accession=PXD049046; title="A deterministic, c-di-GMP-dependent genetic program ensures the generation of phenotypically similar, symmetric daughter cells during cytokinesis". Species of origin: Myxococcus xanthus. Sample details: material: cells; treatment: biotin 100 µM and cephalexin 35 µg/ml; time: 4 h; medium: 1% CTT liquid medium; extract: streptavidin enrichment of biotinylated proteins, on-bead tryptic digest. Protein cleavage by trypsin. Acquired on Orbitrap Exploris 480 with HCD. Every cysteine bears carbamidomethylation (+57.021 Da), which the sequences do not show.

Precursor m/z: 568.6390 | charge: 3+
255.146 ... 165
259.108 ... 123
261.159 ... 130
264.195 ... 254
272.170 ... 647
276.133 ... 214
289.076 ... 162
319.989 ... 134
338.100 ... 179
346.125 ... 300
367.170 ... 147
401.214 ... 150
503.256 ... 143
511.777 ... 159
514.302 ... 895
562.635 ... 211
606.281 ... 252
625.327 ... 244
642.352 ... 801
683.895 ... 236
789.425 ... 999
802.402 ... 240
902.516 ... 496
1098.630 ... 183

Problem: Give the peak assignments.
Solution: 272.170 = y2, 401.214 = y3, 514.302 = y4, 642.352 = y5, 789.425 = y6, 902.516 = y7, 1098.630 = y9, 261.159 = b2, 606.281 = b5, 802.402 = b7, 255.146 = y2-NH3, 625.327 = y5-NH3, 562.635 = p-H2O^3, 276.133 = int. FQ, 346.125 = int. DET

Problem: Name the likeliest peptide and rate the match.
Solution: FIDETPVLFQLEPR, firm

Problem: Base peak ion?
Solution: m/z 789.425 represents y6, namely the last 6 residues (FQLEPR), charge 1+.

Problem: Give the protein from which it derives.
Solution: Pyruvate carboxylase (pyc, Q1D5L2), residues 454 to 467.

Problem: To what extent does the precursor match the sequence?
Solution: The deviation from the calculated m/z of 568.6383 is +1.3 ppm.